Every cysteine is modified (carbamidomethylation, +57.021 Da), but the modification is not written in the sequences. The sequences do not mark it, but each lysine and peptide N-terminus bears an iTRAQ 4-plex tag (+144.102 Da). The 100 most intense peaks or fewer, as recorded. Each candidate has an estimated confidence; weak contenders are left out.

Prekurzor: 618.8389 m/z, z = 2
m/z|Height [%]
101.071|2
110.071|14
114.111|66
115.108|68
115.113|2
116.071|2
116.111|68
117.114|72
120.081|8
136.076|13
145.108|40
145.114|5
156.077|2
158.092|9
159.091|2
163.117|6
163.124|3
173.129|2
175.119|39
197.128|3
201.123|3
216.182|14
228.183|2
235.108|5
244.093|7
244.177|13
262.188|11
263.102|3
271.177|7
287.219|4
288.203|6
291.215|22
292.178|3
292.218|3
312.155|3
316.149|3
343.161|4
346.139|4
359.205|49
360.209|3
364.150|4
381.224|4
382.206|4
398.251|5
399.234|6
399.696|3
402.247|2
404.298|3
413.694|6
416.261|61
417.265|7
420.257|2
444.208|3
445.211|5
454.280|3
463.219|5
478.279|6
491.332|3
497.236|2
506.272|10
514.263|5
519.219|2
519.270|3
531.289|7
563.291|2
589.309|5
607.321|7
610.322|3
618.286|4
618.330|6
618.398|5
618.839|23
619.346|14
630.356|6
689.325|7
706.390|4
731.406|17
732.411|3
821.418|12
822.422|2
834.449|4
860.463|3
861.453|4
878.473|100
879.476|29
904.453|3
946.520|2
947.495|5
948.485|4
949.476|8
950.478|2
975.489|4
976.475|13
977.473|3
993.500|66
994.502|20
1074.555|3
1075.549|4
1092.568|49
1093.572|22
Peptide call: VN(deam)FTVDQIR [99%]
Theoretical neutral mass: 1235.6632 Da | Explained intensity: 79% | Backbone bonds with an ion: 8 of 8 | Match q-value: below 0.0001 | Protein: Elongation factor 2 (Eef2, P58252) | Residues: 2-10 | Organism: Mus musculus | Measured neutral mass: 1235.663 Da | Residues whose order the peaks leave open: none
Marked peaks: 175.12 y1+, 288.20 y2+, 416.26 y3+, 531.29 y4+, 630.36 y5+, 731.41 y6+, 878.47 y7+, 993.50 y8+, 244.18 b1+, 359.21 b2+, 506.27 b3+, 607.32 b4+, 706.39 b5+, 821.42 b6+, 949.48 b7+, 158.09 y1-NH3+, 271.18 y2-NH3+, 398.25 y3-H2O+, 399.23 y3-NH3+, 514.26 y4-NH3+, 860.46 y7-H2O+, 861.45 y7-NH3+, 975.49 y8-H2O+, 976.48 y8-NH3+, 589.31 b4-H2O+, 216.18 a1+, 478.28 a3+, 610.32 precursor-NH3++, 618.84 precursor++, 173.13 int(TV-CO), 201.12 int(TV), 235.11 int(N(deam)F-CO), 244.09 int(DQ), 263.10 int(N(deam)F), 316.15 int(TVD), 343.16 int(VDQ), 346.14 int(N(deam)FT-H2O), 364.15 int(N(deam)FT), 444.21 int(TVDQ), 463.22 int(N(deam)FTV), 101.07 imm(Q), 120.08 imm(F), 145.11 cleaved tag, 114.11 reporter, 115.11 reporter, 115.11 reporter, 116.11 reporter, 117.11 reporter, 360.21 b2+ M+1, 417.27 y3+ M+1, 619.35 precursor++ M+1, 732.41 y6+ M+1, 822.42 b6+ M+1, 879.48 y7+ M+1, 950.48 b7+ M+1, 977.47 y8-NH3+ M+1, 994.50 y8+ M+1

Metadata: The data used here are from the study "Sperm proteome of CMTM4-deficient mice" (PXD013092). Sample species: Mus musculus. Sample conditions: material: sperm; itraq mix: Cmtm4 knockout and wild type. Protease used: trypsin. Measurements were performed with Q Exactive as the instrument.